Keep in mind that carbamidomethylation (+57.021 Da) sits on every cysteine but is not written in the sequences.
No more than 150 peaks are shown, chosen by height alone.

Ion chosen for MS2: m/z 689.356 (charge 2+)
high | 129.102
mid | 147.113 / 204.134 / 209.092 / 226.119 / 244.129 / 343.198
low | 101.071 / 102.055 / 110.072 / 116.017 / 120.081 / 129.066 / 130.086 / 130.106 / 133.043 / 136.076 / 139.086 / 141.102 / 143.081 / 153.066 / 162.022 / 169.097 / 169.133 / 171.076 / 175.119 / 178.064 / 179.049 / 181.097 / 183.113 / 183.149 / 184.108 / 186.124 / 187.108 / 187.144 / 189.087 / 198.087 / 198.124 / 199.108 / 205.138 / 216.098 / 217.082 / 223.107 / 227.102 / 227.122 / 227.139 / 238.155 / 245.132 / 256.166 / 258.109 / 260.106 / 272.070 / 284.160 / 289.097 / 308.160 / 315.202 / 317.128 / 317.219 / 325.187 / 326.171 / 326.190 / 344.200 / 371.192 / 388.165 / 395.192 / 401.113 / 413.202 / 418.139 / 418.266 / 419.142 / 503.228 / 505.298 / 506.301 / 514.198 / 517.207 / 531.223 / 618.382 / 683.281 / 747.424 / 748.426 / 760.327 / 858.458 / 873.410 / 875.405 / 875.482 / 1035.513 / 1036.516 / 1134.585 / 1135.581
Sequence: DKVCQELSTLGK (99%)
Molecular formula: C57H100N16O21S
Calculated monoisotopic mass: 1376.6970 Da
Explained intensity: 77%
Backbone bonds with an ion: 10 of 11
Source protein: Vitamin D-binding protein (Gc, P04276)
Stretches of unproven order: D1-K2
Peak annotations: 147.113 -> y1, 204.134 -> y2, 317.219 -> y3, 418.266 -> y4, 505.298 -> y5, 618.382 -> y6, 747.424 -> y7, 875.482 -> y8, 1035.513 -> y9, 1134.585 -> y10, 244.129 -> b2, 343.198 -> b3, 503.228 -> b4, 760.327 -> b6, 873.410 -> b7, 129.102 -> y1-H2O, 130.086 -> y1-NH3, 186.124 -> y2-H2O, 187.108 -> y2-NH3, 858.458 -> y8-NH3, 226.119 -> b2-H2O, 227.102 -> b2-NH3, 325.187 -> b3-H2O, 326.171 -> b3-NH3, 315.202 -> a3, 171.076 -> internal ST-H2O, 189.087 -> internal ST, 258.109 -> internal QE, 260.106 -> internal VC, 289.097 -> internal CQ, 371.192 -> internal QEL, 388.165 -> internal VCQ, 418.139 -> internal CQE, 517.207 -> internal VCQE, 531.223 -> internal CQEL, 101.071 -> immonium Q, 102.055 -> immonium E, 133.043 -> immonium C(cam), 130.106 -> y1-H2O 13C, 205.138 -> y2 13C, 227.122 -> b2-H2O 13C, 245.132 -> b2 13C, 326.190 -> b3-H2O 13C, 344.200 -> b3 13C, 419.142 -> internal CQE 13C, 506.301 -> y5 13C, 748.426 -> y7 13C, 1036.516 -> y9 13C, 1135.581 -> y10 13C

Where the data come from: The analysed material came from Rattus norvegicus. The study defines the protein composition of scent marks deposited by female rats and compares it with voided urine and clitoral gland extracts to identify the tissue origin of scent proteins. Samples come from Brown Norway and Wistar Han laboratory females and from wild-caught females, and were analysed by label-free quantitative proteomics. Sample conditions: method: nanoLC-MS/MS, data-dependent acquisition, label-free. Proteolysis: trypsin.